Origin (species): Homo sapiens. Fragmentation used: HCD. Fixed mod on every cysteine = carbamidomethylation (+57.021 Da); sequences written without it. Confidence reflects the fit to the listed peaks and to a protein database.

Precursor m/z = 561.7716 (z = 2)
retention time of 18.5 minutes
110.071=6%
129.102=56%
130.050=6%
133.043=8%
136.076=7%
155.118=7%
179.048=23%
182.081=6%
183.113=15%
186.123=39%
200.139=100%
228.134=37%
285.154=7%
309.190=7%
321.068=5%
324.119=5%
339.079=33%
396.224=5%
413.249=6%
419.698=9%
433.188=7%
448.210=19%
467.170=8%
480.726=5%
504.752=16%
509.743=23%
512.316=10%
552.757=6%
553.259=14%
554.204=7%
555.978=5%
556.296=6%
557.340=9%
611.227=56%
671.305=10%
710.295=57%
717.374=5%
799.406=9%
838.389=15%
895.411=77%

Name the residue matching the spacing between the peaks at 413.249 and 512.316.
Peak-to-peak difference 99.067; matches valine (V), residue mass 99.068.

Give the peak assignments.
179.05 [y1] | 339.08 [y2] | 467.17 [y3] | 554.20 [y4] | 611.23 [y5] | 710.30 [y6] | 838.39 [y7] | 419.70 [y7++] | 895.41 [y8] | 448.21 [y8++] | 504.75 [y9++] | 228.13 [b2] | 285.15 [b3] | 413.25 [b4] | 512.32 [b5] | 321.07 [y2-H2O] | 396.22 [b4-NH3] | 200.14 [a2] | 553.26 [parent-NH3++] | 186.12 [internal GK] | 433.19 [internal GSKC] | 133.04 [imm(C(cam))]

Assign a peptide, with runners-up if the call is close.
NLGKVGSKCC, 0.99